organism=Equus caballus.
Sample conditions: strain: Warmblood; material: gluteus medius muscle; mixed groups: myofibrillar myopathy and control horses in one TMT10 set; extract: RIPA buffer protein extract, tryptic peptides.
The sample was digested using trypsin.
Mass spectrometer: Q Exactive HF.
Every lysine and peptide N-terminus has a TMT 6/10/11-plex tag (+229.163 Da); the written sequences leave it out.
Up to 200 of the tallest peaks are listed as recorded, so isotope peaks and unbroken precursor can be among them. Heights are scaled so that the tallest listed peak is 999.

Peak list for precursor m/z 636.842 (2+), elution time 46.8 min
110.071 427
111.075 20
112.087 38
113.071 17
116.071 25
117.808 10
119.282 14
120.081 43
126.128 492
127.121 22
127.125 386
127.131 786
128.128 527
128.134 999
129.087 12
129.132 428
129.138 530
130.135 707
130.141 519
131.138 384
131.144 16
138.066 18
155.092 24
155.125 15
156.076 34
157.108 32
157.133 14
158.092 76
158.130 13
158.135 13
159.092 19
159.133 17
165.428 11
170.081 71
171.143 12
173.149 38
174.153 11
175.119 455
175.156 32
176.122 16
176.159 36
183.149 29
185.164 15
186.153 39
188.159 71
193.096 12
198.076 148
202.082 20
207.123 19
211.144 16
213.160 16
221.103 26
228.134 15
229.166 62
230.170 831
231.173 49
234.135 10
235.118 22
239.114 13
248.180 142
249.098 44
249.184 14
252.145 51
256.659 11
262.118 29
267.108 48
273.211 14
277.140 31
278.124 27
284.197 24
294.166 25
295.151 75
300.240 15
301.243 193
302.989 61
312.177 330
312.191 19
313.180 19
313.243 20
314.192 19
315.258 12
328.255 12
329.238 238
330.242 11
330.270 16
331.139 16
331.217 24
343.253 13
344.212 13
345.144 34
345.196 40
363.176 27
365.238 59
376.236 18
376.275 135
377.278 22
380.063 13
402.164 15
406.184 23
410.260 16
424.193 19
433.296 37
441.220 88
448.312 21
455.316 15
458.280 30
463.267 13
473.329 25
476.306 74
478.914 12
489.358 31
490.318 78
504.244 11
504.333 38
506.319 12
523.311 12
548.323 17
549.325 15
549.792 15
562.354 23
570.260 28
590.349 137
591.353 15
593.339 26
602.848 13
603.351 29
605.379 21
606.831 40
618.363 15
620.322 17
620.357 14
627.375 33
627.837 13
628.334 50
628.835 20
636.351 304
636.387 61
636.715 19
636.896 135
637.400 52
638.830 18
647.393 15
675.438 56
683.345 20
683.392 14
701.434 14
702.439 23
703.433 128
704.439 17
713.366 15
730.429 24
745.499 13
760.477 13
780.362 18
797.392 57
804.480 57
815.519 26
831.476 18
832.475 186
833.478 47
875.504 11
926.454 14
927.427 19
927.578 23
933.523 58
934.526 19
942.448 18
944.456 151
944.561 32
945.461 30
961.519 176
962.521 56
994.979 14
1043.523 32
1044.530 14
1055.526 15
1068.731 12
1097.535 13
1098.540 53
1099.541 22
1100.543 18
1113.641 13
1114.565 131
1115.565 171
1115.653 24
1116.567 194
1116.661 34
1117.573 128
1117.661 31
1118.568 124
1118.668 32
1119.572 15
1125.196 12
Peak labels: 175.119 [y1], 312.177 [y2], 441.220 [y3], 570.260 [y4], 683.345 [y5], 797.392 [y6], 944.456 [y7], 329.238 [b1], 476.306 [b2], 590.349 [b3], 703.433 [b4], 832.475 [b5], 961.519 [b6], 549.792 [b7^2], 157.108 [y1-H2O], 158.092 [y1-NH3], 294.166 [y2-H2O], 295.151 [y2-NH3], 424.193 [y3-NH3], 780.362 [y6-NH3], 926.454 [y7-H2O], 927.427 [y7-NH3], 301.243 [a1], 448.312 [a2], 562.354 [a3], 675.438 [a4], 804.480 [a5], 933.523 [a6], 627.837 [precursor-H2O^2], 628.334 [precursor-NH3^2], 228.134 [internal-NL], 239.114 [internal-EH-CO], 249.098 [internal-EH-H2O], 262.118 [internal-FN], 267.108 [internal-EH], 504.244 [internal-FNLE], 110.071 [immonium H], 112.087 [immonium R-NH3], 120.081 [immonium F], 230.170 [tag ion], 126.128 [reporter ion], 127.121 [reporter ion], 127.125 [reporter ion], 127.131 [reporter ion], 128.128 [reporter ion], 128.134 [reporter ion], 129.132 [reporter ion], 129.138 [reporter ion], 130.135 [reporter ion], 130.141 [reporter ion], 131.138 [reporter ion], 131.144 [reporter ion], 111.075 [immonium H+i], 176.122 [y1+i], 231.173 [tag ion+i], 313.180 [y2+i], 330.242 [b1+i], 591.353 [b3+i], 628.835 [precursor-NH3^2+i], 704.439 [b4+i], 833.478 [b5+i], 934.526 [a6+i], 945.461 [y7+i], 962.521 [b6+i]
ID: VFNLEEHR, 0.99
Intensity explained: 70%
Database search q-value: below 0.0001
From protein: Histidine-rich glycoprotein (hrg, A0A915VF08)
Location: 246-253
Taxon: Equus caballus
Precursor neutral mass: 1271.669 Da